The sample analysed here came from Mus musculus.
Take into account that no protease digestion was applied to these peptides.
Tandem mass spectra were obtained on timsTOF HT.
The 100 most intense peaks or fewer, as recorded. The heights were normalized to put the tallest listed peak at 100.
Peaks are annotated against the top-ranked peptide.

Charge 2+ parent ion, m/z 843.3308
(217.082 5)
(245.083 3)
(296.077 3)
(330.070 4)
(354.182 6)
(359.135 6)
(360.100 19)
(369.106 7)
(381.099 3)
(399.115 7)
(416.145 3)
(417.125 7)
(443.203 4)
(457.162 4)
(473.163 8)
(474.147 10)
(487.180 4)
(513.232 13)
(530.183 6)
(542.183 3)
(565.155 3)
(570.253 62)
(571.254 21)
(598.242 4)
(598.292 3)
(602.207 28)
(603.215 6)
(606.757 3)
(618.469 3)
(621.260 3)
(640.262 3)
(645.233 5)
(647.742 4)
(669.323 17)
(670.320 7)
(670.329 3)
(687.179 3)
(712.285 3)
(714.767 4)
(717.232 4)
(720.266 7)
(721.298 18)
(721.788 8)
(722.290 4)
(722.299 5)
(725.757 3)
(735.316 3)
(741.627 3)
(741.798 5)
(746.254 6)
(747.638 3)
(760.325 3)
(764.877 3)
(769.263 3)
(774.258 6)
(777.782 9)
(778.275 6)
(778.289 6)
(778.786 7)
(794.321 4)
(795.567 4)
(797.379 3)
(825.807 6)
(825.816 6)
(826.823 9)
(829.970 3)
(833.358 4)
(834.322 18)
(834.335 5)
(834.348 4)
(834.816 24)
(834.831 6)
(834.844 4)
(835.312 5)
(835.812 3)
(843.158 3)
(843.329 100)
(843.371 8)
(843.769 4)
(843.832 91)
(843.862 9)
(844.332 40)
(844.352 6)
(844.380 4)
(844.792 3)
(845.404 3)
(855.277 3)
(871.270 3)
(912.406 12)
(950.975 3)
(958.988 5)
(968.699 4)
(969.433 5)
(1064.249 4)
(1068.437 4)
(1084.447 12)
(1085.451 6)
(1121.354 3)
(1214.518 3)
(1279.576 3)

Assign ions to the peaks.
843.329	precursor 2+
843.832	precursor 2+ isotope
570.253	y5
844.332	precursor 2+ 2nd isotope
602.207	b6
834.816	precursor-NH3 2+
571.254	y5 isotope
360.100	b3
834.322	precursor-H2O 2+
721.298	y14 2+
669.323	y6
513.232	y4
1084.447	y10
912.406	y8
474.147	b5
777.782	b15 2+
399.115	b4-H2O
417.125	b4
778.786	b15 2+ 2nd isotope
720.266	b14 2+
1085.451	y10 isotope
603.215	b6 isotope
746.254	a8
778.289	b15 2+ isotope
774.258	b8
969.433	y9
217.082	a2
835.312	precursor-NH3 2+ isotope
717.232	b7
598.242	y11-NH3 2+
797.379	y7
769.263	b15-NH3 2+
712.285	y14-H2O 2+
670.329	y6 isotope
835.812	precursor-NH3 2+ 2nd isotope
606.757	y11 2+
871.270	b9-H2O

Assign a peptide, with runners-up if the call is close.
DEDGGQDGDQVGHEDL, probability 0.99

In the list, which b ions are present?
b3, b4, b5, b6, b7, b8, b14 and b15.

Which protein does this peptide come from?
Proenkephalin-B (Pdyn, O35417), residues 183 to 198.

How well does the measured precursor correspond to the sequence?
Against the calculated m/z of 843.3297, the error is +1.3 ppm.